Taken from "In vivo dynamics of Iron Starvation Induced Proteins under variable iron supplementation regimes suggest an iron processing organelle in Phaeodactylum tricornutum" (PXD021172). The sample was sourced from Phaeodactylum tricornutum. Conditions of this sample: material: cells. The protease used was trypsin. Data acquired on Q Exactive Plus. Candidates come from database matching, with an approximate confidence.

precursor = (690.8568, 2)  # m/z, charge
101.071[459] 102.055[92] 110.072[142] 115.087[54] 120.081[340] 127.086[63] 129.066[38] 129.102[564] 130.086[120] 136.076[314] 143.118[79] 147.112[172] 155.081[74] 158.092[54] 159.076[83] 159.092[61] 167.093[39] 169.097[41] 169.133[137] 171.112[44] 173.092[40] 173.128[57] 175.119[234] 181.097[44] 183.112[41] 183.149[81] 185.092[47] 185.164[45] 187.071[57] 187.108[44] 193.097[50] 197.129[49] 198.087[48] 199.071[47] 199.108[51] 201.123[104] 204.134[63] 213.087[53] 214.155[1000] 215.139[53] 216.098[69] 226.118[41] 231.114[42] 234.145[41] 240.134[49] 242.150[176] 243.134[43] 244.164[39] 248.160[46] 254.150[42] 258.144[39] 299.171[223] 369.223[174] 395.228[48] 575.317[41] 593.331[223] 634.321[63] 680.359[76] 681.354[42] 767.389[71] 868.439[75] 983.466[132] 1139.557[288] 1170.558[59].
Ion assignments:
y1 +K: 147.112
y2 +T: 248.160
y3 +F: 395.228
y5 +PT: 593.331
y6 +S: 680.359
y7 +S: 767.389
y8 +T: 868.439
y9 +D: 983.466
y11 +GV: 1139.557
b1 +[+57.0215]-A: 129.066
b2 +I: 242.150
b3 +G: 299.171
y1-H2O: 129.102
y1-NH3: 130.086
y5-H2O: 575.317
a1: 101.071
a2: 214.155
IG-CO internal: 143.118
IG internal: 171.112
PT-H2O internal: 181.097
SP internal: 185.092
PT internal: 199.108
immonium F: 120.081
Match: [+57.0215]-AIGVDTSSPTFTK
Match probability: 80%
Neutral mass: 1379.699 Da